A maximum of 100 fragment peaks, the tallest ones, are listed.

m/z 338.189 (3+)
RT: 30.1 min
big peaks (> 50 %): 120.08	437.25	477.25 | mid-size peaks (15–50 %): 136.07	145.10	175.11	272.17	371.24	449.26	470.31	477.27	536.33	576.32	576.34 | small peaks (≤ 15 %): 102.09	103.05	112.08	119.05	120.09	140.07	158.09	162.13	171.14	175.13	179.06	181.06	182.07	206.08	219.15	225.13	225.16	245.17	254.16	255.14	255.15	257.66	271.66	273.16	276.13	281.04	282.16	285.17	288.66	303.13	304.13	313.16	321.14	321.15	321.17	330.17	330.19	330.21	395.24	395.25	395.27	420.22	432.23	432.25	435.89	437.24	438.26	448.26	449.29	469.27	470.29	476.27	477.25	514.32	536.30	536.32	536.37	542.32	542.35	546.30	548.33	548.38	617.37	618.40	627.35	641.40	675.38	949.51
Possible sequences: {"(+144.10)-QGFVVYR": 0.90}
Modified residues: an iTRAQ 4-plex tag on the N-terminus | Explained intensity: 27% | Bond coverage: 5 of 6 | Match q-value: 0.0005 | Neutral mass: 1011.545 Da | Order not shown by the fragments: Y6-R7
Peak identities: 245.17: a1; 273.16: b1; 313.16: b2-NH3; 321.15: y2-NH3; 330.19: b2; 420.22: y3-NH3; 437.25: y3; 449.26: a3; 477.25: b3; 536.32: y4; 548.33: a4; 576.32: b4; 675.38: b5

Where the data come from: Species: Arabidopsis thaliana. Recorded for this sample: material: root; fraction: SCX fraction 48. Protease used: trypsin. Recorded on TripleTOF 5600.